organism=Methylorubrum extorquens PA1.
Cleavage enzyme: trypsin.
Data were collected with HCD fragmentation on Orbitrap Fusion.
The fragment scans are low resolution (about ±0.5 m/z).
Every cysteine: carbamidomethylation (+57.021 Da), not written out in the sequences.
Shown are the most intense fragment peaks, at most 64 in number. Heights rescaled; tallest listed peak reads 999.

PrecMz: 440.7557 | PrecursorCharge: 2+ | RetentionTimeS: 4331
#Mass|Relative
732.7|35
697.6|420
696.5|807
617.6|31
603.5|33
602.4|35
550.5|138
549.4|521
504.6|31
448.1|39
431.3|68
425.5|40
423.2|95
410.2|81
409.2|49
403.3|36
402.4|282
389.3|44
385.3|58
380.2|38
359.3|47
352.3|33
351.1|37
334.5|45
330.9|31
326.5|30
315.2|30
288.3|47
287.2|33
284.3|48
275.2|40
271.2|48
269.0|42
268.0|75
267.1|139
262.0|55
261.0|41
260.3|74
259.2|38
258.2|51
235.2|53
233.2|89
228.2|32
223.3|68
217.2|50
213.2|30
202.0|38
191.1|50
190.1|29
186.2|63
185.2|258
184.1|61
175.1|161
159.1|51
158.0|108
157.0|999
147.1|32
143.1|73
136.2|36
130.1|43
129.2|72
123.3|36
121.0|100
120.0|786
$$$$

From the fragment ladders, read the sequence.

At charge 2+, a precursor m/z of 440.7557 gives a neutral mass of 879.497 Da.

y ladder from the C-terminus, baseline water + proton = 19.018:
y1 175.1: +156.1 = R
y2 288.3: +113.2 = L/I
y3 402.4: +114.1 = N
y4 549.4: +147.0 = F
y5 696.5: +147.1 = F
Remainder from the last y ion to MH+: 184.0 = a gap consistent with A + L/I, or P + S

These steps get as far as [184.0]FFNLR, leaving the gaps open. Leu and Ile weigh the same, so both are written L.

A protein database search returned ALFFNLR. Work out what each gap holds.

- AL: calculated 184.121, observed 184.0
Total: 879.497 Da calculated, 879.497 Da from the precursor.

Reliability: high, 98%
Peak labels:
* 120.0 = immonium F
* 157.0 = a2 or y1-H2O
* 175.1 = y1
* 185.2 = b2
* 271.2 = y2-NH3
* 288.3 = y2
* 385.3 = y3-NH3
* 402.4 = y3
* 403.3 = y3 13C
* 549.4 = y4
* 550.5 = y4 13C
* 696.5 = y5
* 697.6 = y5 13C